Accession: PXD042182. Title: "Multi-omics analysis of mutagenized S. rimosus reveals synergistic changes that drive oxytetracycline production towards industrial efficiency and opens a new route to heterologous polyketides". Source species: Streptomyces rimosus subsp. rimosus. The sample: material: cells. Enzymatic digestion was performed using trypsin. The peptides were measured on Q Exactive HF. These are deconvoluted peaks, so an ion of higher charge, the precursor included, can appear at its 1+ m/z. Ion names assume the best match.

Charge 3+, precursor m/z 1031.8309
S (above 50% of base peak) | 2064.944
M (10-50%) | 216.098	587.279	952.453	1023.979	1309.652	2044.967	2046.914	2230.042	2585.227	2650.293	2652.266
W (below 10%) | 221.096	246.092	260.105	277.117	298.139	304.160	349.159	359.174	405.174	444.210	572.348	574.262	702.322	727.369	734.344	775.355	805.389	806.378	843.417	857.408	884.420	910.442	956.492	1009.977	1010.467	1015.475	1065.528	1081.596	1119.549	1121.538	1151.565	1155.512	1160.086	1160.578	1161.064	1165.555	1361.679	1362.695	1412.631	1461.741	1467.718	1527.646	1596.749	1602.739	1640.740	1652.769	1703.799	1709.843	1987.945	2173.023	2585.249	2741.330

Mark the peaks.
304.160 is y2 +ER, 587.279 is y5 +PGE, 734.344 is y6 +F, 805.389 is y7 +A, 952.453 is y8 +F, 1065.528 is y9 +L, 1309.652 is y11 +PF, 1467.718 is y13 +SA, 1596.749 is y14 +E, 1709.843 is y15 +L, 1160.086 is y20^2, 2650.293 is y23 +PYA, 216.098 is b2 +SQ, 444.210 is b4 +LD, 775.355 is b7 +PYA, 857.408 is b15^2, 1362.695 is y12-H2O, 1151.565 is y20-NH3^2, 884.420 is b16-NH3^2, 1160.578 is y20^2 isotope

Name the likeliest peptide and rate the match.
SQLDPYAPHTHHLESAPFLFAFPGEER
How sure: 0.99
Next best: none

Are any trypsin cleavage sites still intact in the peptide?
Zero.

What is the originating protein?
Putative restriction endonuclease domain-containing protein (SRIMR7_27630, A0ABY3Z809), residues 64 to 90.

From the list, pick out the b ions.
b2, b4, b7 and b15.